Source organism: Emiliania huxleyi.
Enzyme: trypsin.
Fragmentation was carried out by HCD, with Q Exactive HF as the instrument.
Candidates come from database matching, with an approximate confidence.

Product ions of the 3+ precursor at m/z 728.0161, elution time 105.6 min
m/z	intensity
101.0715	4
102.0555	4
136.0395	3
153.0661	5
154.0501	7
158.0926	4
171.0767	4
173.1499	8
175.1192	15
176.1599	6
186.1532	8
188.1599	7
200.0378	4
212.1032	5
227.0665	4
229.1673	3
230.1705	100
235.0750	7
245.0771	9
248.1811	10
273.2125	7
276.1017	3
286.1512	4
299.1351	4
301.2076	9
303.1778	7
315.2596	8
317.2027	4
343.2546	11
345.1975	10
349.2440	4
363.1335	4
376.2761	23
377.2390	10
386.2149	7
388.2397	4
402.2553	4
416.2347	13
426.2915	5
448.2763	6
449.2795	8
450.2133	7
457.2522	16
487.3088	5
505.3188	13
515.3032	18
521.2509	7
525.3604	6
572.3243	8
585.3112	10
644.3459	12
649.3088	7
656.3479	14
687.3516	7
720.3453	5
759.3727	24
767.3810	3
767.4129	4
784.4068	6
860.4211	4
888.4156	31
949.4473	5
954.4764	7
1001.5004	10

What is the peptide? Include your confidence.
(tmt)-DAVEDELVSM(ox)QAQAM(ox)QR (near certain, 99%)

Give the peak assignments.
230.1705,intact tag
888.4156,b6
759.3727,b5
515.3032,b3
457.2522,y4-64
175.1192,y1
656.3479,y6-64
416.2347,b2
644.3459,b4
1001.5004,b7
345.1975,b1
585.3112,y5-64
521.2509,y4
386.2149,y3-64
303.1778,y2
450.2133,y3
649.3088,y5
784.4068,y7-64
720.3453,y6
487.3088,a3
158.0926,y1-17
286.1512,y2-17
102.0555,imm(E)
363.1335,internal SM(ox)Q
101.0715,imm(Q)
860.4211,a6
317.2027,a1
388.2397,a2
Another precursor seems to contribute: (tmt)-LGGDDFDEK(tmt) (2+, m/z 727.39): y1 376.2761, y2 505.3188, b4 572.3243, b5 687.3516, y4 767.4129, b7 949.4473